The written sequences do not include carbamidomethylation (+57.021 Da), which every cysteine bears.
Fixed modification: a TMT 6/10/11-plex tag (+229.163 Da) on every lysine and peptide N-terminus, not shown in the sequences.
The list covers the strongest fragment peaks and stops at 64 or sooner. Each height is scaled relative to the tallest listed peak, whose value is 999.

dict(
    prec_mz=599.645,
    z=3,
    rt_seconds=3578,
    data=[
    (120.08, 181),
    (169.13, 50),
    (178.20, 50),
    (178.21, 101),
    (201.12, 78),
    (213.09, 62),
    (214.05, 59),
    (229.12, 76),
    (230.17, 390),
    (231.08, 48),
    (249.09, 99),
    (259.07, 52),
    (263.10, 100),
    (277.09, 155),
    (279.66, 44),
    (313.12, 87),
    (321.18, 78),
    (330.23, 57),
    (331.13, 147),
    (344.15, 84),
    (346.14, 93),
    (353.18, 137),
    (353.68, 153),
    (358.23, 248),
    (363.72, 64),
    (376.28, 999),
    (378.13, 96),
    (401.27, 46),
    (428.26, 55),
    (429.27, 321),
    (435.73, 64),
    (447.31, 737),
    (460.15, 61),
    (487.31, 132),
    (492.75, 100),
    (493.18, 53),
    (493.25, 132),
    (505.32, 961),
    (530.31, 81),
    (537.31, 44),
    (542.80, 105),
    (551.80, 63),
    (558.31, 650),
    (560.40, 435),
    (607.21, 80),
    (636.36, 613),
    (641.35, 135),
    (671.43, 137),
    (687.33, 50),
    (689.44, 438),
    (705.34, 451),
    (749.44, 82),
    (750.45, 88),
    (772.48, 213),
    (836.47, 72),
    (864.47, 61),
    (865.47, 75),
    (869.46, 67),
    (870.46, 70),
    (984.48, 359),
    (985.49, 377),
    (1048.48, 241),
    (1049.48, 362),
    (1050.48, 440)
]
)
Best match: QAEM(ox)LDDLMEK, probability 99%
Modifications: oxidation on M4 | Elemental formula: C70[13C]8H131N15[15N]2O26S2 | Calculated mass: 1795.9102 Da | Cleavages seen: 9 of 10 | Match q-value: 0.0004 | From protein: Adenylate kinase 2, mitochondrial (Ak2, Q9WTP6) | Position in protein: 107-117 | Taxon: Mus musculus | Precursor neutral mass: 1795.913 Da
Matched peaks:
376.28  y1
505.32  y2
558.31  b3
636.36  y3
705.34  b4
230.17  tag ion
985.49  b7-CH4SO isotope
984.48  b7-CH4SO
429.27  b2
358.23  b1
1048.48  b7
277.09  internal EM(ox)
641.35  b4-CH4SO
487.31  y2-H2O
249.09  internal EM(ox)-CO
344.15  internal LDD
749.44  y4
530.31  a3
201.12  internal LD-CO
229.12  internal LD
870.46  b6-CH4SO isotope
869.46  b6-CH4SO
864.47  y5
330.23  a1
259.07  internal EM(ox)-H2O
687.33  b4-H2O
401.27  a2

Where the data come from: Biological source: Mus musculus. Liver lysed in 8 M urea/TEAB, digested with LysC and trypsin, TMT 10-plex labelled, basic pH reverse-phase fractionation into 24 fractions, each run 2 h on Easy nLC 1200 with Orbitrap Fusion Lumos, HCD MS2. Sample details: run type: fraction series; material: liver; genotype: Hlcs floxed; time: 24 h fasted; tmt mix: eGFP-injected control and iCre-injected Hlcs liver knockout; fraction: 19. Digest: trypsin. Instrument: Orbitrap Fusion Lumos; fragmentation: HCD.